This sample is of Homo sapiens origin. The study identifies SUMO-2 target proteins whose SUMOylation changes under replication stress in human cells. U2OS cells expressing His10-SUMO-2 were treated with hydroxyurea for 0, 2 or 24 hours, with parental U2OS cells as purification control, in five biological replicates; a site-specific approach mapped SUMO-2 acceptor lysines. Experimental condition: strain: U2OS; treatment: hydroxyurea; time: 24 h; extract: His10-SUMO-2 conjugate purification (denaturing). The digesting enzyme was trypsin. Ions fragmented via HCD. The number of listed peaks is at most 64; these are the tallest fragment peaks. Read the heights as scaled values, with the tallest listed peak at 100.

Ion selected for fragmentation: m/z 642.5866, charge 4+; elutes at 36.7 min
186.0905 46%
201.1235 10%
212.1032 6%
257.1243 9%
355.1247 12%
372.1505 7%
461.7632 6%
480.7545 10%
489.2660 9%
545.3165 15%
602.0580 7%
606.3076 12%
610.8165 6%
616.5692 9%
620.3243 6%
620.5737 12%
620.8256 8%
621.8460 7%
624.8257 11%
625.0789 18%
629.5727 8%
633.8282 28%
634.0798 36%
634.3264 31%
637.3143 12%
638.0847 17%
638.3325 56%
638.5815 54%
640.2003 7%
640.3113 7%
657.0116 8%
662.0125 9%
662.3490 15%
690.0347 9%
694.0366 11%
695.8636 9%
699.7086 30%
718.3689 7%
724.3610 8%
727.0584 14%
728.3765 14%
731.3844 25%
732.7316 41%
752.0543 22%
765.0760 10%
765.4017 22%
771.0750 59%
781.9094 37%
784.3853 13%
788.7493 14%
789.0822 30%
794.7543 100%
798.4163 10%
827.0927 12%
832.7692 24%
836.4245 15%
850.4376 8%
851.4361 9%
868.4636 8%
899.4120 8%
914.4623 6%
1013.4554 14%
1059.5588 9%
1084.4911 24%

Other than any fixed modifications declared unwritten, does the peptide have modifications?
Yes, it carries carbamidomethylation on C17.

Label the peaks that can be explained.
545.3165 (y4), 695.8636 (y11^2), 731.3844 (y12^2 +A), 781.9094 (y13^2 +T), 850.4376 (y14^2 +H), 914.4623 (y15^2 +Q), 662.0125 (y16^3 +R), 699.7086 (y17^3 +I), 732.7316 (y18^3 +V), 771.0750 (y19^3 +D), 794.7543 (y20^3 +A), 832.7692 (y21^3 +N), 624.8257 (y21^4), 186.0905 (b2 +AN), 257.1243 (b3 +A), 372.1505 (b4 +D), 868.4636 (b8), 355.1247 (b4-NH3), 851.4361 (b8-NH3), 638.0847 (precursor-H2O^4), 638.3325 (precursor-NH3^4), 201.1235 (int. SL), 625.0789 (y21^4+i), 638.5815 (precursor-NH3^4+i), 662.3490 (y16^3+i)

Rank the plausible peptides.
ANADVIRQHTATIRSLC(+57.02)DRNQK
Probability: 0.99